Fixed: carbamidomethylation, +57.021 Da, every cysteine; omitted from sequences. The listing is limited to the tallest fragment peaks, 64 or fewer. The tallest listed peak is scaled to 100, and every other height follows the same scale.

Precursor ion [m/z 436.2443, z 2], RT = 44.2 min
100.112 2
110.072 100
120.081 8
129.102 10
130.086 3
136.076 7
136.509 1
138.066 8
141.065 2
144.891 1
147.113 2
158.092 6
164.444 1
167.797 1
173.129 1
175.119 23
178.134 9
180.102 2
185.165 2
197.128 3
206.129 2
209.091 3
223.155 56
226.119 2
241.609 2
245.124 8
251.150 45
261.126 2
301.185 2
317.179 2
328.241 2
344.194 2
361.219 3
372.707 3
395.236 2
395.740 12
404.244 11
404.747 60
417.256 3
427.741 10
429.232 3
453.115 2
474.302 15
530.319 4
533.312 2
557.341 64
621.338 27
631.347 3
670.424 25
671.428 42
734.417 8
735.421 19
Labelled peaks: 110.072 [imm(H)], 557.341 [y5-CH4SO], 223.155 [a2], 251.150 [b2], 621.338 [y5], 670.424 [y6-CH4SO], 175.119 [y1], 474.302 [y4], 404.244 [parent-CH4SO(2+)], 734.417 [y6], 245.124 [y2-NH3], 158.092 [y1-NH3], 361.219 [y3], 261.126 [int LM(+15.99)], 344.194 [y3-NH3]
Proposed peptide: HLM(+15.99)IVSR
Confidence: 99%
Molecular formula: C37H66N12O10S
Calculated mass: 870.4746 Da
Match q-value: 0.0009
Source protein: Male fertility factor kl3 (kl-3, A8Y5B7)
Species: Drosophila melanogaster
Measured neutral mass: 870.474 Da
Order taken from the database: V5-S6

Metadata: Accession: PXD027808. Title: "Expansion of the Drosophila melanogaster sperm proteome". The sample was sourced from Drosophila melanogaster. Proteomic analysis of sperm isolated from seminal vesicles of Drosophila melanogaster males to expand the sperm proteome. Sperm came from 7-day-old virgin and mated males, about 300 males pooled per replicate, with two biological replicates per condition planned. The sample was digested using trypsin. Acquisition was done on Q Exactive.